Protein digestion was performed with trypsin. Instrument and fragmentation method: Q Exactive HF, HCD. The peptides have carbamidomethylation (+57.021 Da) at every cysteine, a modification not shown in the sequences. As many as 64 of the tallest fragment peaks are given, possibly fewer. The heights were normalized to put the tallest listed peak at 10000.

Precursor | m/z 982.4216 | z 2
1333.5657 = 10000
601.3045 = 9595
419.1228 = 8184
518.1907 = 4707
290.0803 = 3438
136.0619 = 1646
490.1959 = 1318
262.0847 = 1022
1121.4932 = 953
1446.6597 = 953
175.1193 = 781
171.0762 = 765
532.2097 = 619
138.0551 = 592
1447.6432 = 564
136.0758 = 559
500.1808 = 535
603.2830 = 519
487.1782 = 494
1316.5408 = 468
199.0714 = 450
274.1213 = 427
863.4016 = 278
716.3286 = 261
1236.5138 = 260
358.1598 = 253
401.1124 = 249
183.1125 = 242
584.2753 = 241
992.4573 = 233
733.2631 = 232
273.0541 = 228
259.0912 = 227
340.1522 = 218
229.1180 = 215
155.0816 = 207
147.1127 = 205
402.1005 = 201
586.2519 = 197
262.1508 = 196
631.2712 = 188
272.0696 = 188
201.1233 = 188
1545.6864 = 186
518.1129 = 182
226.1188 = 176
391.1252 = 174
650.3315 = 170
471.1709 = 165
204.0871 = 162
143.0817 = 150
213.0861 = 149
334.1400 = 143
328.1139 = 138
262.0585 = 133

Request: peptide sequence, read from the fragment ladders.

Precursor: m/z 982.4216; charge: 2+; neutral mass: 1962.829 Da.

Beginning at water plus a proton (19.018), read the y ions from the C-terminus:
y1 175.1193: +156.1015 = R
y2 262.1508: +87.0315 = S
y 601.3045: +339.1537 = a gap, not read here
y 716.3286: +115.0241 = D
y 863.4016: +147.0730 = F
y 1121.4932: +258.0916 = tentatively E + E
y 1236.5138: +115.0206 = D
y 1333.5657: +97.0519 = P
y 1446.6597: +113.0940 = L/I
Last y ion to MH+: 517.18 = a gap, not read here

b-ion series, N-terminus onward, starting at 1.007 (a proton):
b2 290.0803: +289.0730 = a mass that would fit C(+57.02) + E
b3 419.1228: +129.0425 = E
b4 518.1907: +99.0679 = V
b5 631.2712: +113.0805 = L/I

That gives (289.0730 Da)EVLPD(258.0916 Da)FD(339.1537 Da)SR; these steps do not settle the rest. Mass does not tell L from I, so L stands for either.

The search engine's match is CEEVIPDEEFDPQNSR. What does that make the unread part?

The gap of 289.0730 is C[Carbamidomethyl]E, calculated 289.073.
The gap of 258.0916 is EE, calculated 258.085.
The gap of 339.1537 is PQN, calculated 339.154.
The peptide's calculated mass is 1962.827 Da.

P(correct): 99%
Peak identities:
1333.57: y11
601.30: y5
419.12: b3
518.19: b4
290.08: b2
490.20: a4
262.08: a2
1121.49: y9
1446.66: y12
175.12: y1
500.18: b4-H2O
603.28: a5
1316.54: y11-NH3
863.40: y7
716.33: y6
1236.51: y10
358.16: int EEV
401.11: b3-H2O
584.28: y5-NH3
733.26: int PDEEFD
259.09: int EE
340.15: int EEV-H2O
229.12: int EV
262.15: y2
631.27: b5
272.07: b2-H2O
201.12: int EV-CO
226.12: int PQ
391.13: a3
471.17: int PDEE
213.09: int PD